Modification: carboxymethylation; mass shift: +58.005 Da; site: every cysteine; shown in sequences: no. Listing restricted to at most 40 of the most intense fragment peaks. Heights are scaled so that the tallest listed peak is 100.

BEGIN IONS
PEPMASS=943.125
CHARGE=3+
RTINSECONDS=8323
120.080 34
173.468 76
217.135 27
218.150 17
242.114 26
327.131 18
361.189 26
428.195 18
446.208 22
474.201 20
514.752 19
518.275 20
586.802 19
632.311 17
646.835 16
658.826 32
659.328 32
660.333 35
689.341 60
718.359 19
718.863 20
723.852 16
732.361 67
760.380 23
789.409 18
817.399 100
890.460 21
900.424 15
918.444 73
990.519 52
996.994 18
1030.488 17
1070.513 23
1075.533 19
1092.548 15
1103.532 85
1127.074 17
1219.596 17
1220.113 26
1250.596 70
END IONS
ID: SGPFGQLFRPDNFIFGQTGAGNNWAK isolated at M+1
Confidence: 85%
Mods: none
Formula: C130H184N36O36
Matched intensity: 71%
Bonds covered: 18 of 25
Protein match: Tubulin beta-6 chain (TUBB6, Q9BUF5)
Location: 78-103
Organism: Homo sapiens
Neutral mass: 2826.353 Da (M+1 peak)
Ion assignments: y8 = 817.40, y11 = 1103.53, y9 = 918.44, y12 = 1250.60, b13++ = 732.36, y6 = 689.34, b9 = 990.52, Imm-F = 120.08, b12++ 13C = 659.33, b12++ = 658.83, b3 = 242.11, y7 = 760.38, y19++ = 1070.51, b5 = 446.21, int. PDNF = 474.20, y4 = 518.28, y10-H2O++ = 514.75, int. PDN = 327.13, y18++ = 996.99, b5-H2O = 428.20, y5 = 632.31, y22++ = 1219.60, y20++ = 1127.07, y2 = 218.15, b13-NH3++ = 723.85

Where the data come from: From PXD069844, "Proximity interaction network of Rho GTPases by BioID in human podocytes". Sample species: Homo sapiens. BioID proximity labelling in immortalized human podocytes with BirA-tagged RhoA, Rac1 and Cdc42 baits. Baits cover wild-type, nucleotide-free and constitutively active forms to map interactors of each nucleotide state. Recorded for this sample: material: immortalized podocytes, streptavidin pulldown. The protease used was trypsin. The instrument used was Orbitrap Fusion.